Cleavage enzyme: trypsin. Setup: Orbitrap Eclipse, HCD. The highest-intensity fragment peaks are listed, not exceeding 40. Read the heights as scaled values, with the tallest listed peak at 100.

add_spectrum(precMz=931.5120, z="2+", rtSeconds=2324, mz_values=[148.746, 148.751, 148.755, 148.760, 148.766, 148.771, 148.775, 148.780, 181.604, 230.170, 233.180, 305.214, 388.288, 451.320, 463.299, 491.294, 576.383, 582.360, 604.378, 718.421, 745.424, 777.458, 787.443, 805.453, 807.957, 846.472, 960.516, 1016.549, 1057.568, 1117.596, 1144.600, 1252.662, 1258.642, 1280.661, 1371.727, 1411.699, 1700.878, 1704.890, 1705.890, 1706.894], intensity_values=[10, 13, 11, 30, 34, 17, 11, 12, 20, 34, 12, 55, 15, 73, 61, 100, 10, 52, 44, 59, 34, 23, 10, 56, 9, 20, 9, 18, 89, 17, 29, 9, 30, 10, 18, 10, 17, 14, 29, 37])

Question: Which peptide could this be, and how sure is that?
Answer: [TMTpro]-WLNSPNTYMK[TMTpro]
Conf.: high, 99%
Runners-up: -

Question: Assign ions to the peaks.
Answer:
ion	m/z
intact tag	305.214
y1+	451.320
a1+	463.299
b1+	491.294
a2+	576.383
y2+	582.360
b2+	604.378
b3+	718.421
y3+	745.424
a4+	777.458
b4-H2O+	787.443
b4+	805.453
y4+	846.472
y5+	960.516
b6+	1016.549
y6+	1057.568
b7+	1117.596
y7+	1144.600
a8+	1252.662
y8+	1258.642
b8+	1280.661
y9+	1371.727
b9+	1411.699

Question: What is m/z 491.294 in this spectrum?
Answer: The ion at m/z 491.294 is b1+, corresponding to the first residue (W), charge 1+.

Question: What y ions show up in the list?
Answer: y1, y2, y3, y4, y5, y6, y7, y8 and y9.

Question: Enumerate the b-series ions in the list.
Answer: b1, b2, b3, b4, b6, b7, b8 and b9.